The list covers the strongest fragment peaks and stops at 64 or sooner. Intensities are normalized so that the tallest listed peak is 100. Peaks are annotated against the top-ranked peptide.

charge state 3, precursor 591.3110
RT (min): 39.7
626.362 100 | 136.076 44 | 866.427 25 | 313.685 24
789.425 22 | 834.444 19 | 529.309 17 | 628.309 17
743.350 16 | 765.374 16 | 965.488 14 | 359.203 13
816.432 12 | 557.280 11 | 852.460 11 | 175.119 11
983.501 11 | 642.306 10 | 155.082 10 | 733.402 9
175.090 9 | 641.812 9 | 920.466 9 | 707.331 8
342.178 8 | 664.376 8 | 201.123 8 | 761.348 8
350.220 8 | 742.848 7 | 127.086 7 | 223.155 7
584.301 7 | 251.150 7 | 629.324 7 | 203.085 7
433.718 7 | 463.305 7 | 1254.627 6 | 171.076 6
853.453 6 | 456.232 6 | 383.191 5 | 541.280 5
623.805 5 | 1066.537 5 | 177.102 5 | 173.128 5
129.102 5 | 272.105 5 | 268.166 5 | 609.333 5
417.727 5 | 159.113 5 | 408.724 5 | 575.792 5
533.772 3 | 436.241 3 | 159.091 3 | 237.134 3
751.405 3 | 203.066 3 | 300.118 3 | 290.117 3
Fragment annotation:
mz,ion
175.119,y1
359.203,y3
529.309,y5
626.362,y6
313.685,y6 2+
789.425,y7
920.466,y8
251.150,b2
350.220,b3
463.305,b4
664.376,b7
751.405,b8
852.460,b9
983.501,b10
342.178,y3-NH3
609.333,y6-NH3
733.402,b8-H2O
834.444,b9-H2O
417.727,b9-H2O 2+
965.488,b10-H2O
641.812,b13-H2O 2+
223.155,a2
127.086,int. PG-CO
155.082,int. PG
173.128,int. LS-CO
201.123,int. LS
268.166,int. PGL
136.076,immonium Y
Assignment: HIVLSGGSTMYPGLPSR
Probability correct: 0.99
Molecular formula: C78H126N22O23S
Monoisotopic mass: 1770.9087 Da
Share of listed intensity explained: 61%
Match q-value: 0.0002
Protein's organism: Homo sapiens
Looks chimeric with: MASVGLSDIAMDTTVTHATSHGR (4+, m/z 590.28): b2 203.085, b3 290.117, y4 456.232, y5 557.280, b8 761.348, y7 765.374, y8 866.427, y10 1066.537

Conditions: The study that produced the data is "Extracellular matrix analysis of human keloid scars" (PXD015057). Material from Homo sapiens was analysed. Sample details: material: dermis (de-epithelialized skin); extract: 0.5 M sodium chloride (loosely bound ECM fraction). Protease used: trypsin. Instrument for these spectra: Q Exactive.